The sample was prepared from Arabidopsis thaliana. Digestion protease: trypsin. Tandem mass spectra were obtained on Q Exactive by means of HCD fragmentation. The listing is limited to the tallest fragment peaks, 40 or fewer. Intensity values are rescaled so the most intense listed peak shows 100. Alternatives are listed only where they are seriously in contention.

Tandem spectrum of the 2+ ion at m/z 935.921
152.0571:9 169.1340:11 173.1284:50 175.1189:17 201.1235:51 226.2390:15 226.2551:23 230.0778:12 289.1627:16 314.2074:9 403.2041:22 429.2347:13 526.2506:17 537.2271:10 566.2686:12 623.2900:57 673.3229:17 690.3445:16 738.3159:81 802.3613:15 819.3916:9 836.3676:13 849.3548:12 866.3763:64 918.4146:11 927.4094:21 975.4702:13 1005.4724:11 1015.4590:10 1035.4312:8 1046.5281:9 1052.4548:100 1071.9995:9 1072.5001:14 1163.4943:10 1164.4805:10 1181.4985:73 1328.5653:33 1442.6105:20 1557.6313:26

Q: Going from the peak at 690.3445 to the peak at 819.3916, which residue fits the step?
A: Difference 129.0471, in line with glutamate (E) (residue mass 129.0426).

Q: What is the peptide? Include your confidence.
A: SLLDNFEWQDGYNNR
How sure: 0.99

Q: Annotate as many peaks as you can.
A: a2 at 173.1284, y1 at 175.1189, b2 at 201.1235, int(DN) at 230.0778, y2 at 289.1627, b3 at 314.2074, y3 at 403.2041, b4 at 429.2347, b5-NH3 at 526.2506, y4 at 566.2686, y5 at 623.2900, b6-NH3 at 673.3229, b6 at 690.3445, y6 at 738.3159, b7-NH3 at 802.3613, b7 at 819.3916, y7-NH3 at 849.3548, y7 at 866.3763, precursor-NH3++ at 927.4094, b8 at 1005.4724, y8-NH3 at 1035.4312, y8 at 1052.4548, y9-H2O at 1163.4943, y9-NH3 at 1164.4805, y9 at 1181.4985, y10 at 1328.5653, y11 at 1442.6105, y12 at 1557.6313

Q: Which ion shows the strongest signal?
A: The ion at m/z 1052.4548 is y8, corresponding to the last 8 residues (WQDGYNNR), charge 1+.

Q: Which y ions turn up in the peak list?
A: y1, y2, y3, y4, y5, y6, y7, y8, y9, y10, y11 and y12.

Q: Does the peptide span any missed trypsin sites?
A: No missed cleavages.